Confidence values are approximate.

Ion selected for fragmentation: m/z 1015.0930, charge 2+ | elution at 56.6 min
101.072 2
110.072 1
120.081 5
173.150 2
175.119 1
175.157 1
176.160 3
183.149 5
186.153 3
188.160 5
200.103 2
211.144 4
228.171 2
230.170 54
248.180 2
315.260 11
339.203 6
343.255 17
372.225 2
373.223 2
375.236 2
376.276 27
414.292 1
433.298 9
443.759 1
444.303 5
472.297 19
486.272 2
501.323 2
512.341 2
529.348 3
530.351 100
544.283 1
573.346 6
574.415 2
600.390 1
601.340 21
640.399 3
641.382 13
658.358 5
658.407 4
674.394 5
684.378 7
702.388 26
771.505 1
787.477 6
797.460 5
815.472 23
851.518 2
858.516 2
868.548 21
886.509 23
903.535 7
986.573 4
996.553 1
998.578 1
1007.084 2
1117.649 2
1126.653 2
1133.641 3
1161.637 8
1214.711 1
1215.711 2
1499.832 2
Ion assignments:
  530.351 y3
  230.170 whole tag
  376.276 y1
  702.388 b4
  815.472 b5
  886.509 b6
  868.548 y6
  601.340 b3
  472.297 b2
  343.255 b1
  641.382 y4-NH3
  315.260 a1
  433.298 y2
  1161.637 b8
  684.378 b4-H2O
  787.477 a5
  573.346 a3
  339.203 internal-PLQ
  183.149 internal-PL-CO
  120.081 Imm-F
  674.394 a4
  797.460 b5-H2O
  444.303 a2
  211.144 internal-PL
  658.407 y4
  640.399 y4-H2O
  1133.641 a8
  101.072 Imm-Q
  851.518 y6-NH3
  200.103 internal-AQ
  858.516 a6
  512.341 y3-H2O
  1499.832 b11
  486.272 internal-QFPL
  1215.711 y9 M+1
  1126.653 y8-NH3
  996.553 b7-H2O
  1214.711 y9
Call: (+229.16)-LEETLAQFPLQPGK(+229.16) (prob. 0.99)
PTMs: a TMT 6/10/11-plex tag on the N-terminus and a TMT 6/10/11-plex tag on K14
Theoretical neutral mass: 2028.1661 Da
Mass error: +2.6 ppm
Explained intensity: 88%
Backbone bonds with an ion: 11 of 13
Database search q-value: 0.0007
Source protein: Trafficking protein particle complex subunit 9 (Trappc9, Q3U0M1)
Protein's organism: Mus musculus
Residues the ladder does not order: Q7-F8, P9-L10

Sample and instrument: The sample analysed here came from Mus musculus. Conditions of this sample: strain: C57BL/6 background; material: tibialis anterior muscle; health: mixed: healthy and Duchenne muscular dystrophy models; time: 16 weeks of age; multiplexed genotypes: wild type, mdx, mdx52 (3 mice each); fraction: IEF fraction 47. Digestion enzyme: trypsin. How were the spectra acquired? On Q Exactive, using HCD.